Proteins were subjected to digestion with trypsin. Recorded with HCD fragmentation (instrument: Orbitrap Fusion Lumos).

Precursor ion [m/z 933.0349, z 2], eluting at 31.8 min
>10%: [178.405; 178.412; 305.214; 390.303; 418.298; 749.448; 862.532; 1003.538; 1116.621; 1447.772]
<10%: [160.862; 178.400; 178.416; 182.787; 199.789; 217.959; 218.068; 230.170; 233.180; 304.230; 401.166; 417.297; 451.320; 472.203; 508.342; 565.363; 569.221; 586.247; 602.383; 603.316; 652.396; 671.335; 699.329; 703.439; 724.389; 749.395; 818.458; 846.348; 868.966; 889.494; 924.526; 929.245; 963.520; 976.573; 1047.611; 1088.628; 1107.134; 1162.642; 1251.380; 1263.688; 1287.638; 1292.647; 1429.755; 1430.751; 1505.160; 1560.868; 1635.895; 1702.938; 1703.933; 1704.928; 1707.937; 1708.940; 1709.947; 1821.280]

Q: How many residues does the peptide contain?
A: Residues: 13.

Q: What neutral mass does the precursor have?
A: 1864.055 Da [(m/z − 1.00728) × 2].

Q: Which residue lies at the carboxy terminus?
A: K, that is, lysine.

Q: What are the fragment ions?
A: 451.32 y1 | 508.34 y2 | 565.36 y3 | 652.40 y4 | 749.45 y5 | 862.53 y6 | 976.57 y7 | 1047.61 y8 | 1162.64 y9 | 1263.69 y10 | 1447.77 y12 | 724.39 y12++ | 418.30 b1 | 602.38 b3 | 818.46 b5 | 889.49 b6 | 1003.54 b7 | 1116.62 b8 | 1429.76 y12-H2O | 1430.75 y12-NH3 | 390.30 a1 | 1088.63 a8 | 924.53 precursor-NH3++ | 401.17 int. PSTD | 472.20 int. PSTDA | 586.25 int. PSTDAN | 305.21 tag ion

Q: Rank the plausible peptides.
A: [+304.2071]-IPSTDANLPSGGK[+304.2071] (99%)